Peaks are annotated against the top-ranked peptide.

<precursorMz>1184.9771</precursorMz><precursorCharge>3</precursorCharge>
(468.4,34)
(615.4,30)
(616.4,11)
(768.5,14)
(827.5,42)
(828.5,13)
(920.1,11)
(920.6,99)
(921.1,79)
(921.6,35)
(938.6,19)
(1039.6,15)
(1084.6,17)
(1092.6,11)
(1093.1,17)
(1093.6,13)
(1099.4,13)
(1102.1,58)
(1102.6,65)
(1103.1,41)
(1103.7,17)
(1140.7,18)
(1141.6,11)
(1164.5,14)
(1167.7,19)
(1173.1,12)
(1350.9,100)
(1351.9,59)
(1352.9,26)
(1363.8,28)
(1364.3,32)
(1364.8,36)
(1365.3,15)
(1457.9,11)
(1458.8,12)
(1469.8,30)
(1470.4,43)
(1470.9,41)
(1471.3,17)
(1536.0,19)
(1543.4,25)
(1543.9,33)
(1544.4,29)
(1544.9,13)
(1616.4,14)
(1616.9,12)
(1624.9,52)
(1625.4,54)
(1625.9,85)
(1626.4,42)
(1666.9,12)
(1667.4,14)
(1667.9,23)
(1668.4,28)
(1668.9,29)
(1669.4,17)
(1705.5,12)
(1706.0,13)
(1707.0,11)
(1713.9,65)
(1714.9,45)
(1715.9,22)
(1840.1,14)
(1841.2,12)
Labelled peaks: y4 (768.5); y6 (938.6); y7 (1039.6); y8 (1140.7); y10 (1350.9); y12 (1840.1); y12 2+ (920.6); y20 2+ (1363.8); y22 2+ (1469.8); b1 (468.4); b2 (615.4); b4 (827.5); b7 (1084.6); b12 (1713.9); b14 2+ (1102.1); b21 2+ (1457.9); b8-H2O (1167.7); b14-H2O 2+ (1093.1); b2 13C (616.4); b4 13C (828.5); y8 13C (1141.6); y10 13C (1351.9); b12 13C (1714.9); y12 13C (1841.2)
Peptide call: [iTRAQ8plex]-YFPDGTVTWQVDGK[iTRAQ8plex]PLTTGIETSK[iTRAQ8plex] [very likely]
Calculated monoisotopic mass: 3551.9280 Da
Intensity explained: 42%
Bonds covered: 11 of 23
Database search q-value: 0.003
Measured neutral mass: 3551.909 Da

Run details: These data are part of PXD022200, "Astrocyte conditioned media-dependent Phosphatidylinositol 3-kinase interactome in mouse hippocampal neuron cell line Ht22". Sample organism: Mus musculus. Sample details: strain: Ht22; material: cells; extract: PI3K p85 immunoprecipitate; mixed channels: astrocyte conditioned media x3, cell-free media x3, blocking-peptide negative control. Digest: trypsin. Instrument = Orbitrap Fusion; fragmentation = CID. Fragment m/z values are accurate only to about 0.5.